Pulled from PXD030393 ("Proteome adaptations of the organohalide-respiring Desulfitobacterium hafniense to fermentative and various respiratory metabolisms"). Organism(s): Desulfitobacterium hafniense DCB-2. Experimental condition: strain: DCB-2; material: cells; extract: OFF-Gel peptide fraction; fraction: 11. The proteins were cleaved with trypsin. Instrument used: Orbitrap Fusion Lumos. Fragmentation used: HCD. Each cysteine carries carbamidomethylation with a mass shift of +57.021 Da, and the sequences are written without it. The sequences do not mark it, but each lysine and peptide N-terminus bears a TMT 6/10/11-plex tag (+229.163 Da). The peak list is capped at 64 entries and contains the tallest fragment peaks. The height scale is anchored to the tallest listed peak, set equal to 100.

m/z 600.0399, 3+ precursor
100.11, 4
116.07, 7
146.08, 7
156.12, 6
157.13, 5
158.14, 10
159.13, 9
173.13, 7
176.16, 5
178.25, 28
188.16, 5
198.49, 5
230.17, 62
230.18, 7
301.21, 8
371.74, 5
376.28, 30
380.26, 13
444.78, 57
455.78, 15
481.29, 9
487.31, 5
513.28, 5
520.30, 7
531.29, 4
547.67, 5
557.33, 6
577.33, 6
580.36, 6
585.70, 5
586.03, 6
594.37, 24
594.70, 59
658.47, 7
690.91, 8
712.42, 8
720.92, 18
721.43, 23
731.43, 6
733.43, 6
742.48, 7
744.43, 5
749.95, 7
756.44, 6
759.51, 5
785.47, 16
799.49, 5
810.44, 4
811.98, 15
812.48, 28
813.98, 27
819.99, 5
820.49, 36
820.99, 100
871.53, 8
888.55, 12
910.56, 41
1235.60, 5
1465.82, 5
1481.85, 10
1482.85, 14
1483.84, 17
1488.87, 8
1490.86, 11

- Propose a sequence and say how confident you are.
  AKHDENIRK, almost certain, 99%

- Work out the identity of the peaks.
  376.28 y1; 759.51 y4; 380.26 y4^2; 888.55 y5; 444.78 y5^2; 301.21 b1; 658.47 b2; 910.56 b4; 455.78 b4^2; 520.30 b5^2; 577.33 b6^2; 742.48 y4-NH3; 371.74 y4-NH3^2; 871.53 y5-NH3; 594.37 precursor-NH3^3; 513.28 internal ENIR; 230.17 intact tag

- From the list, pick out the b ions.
  b1, b2, b4, b5 and b6.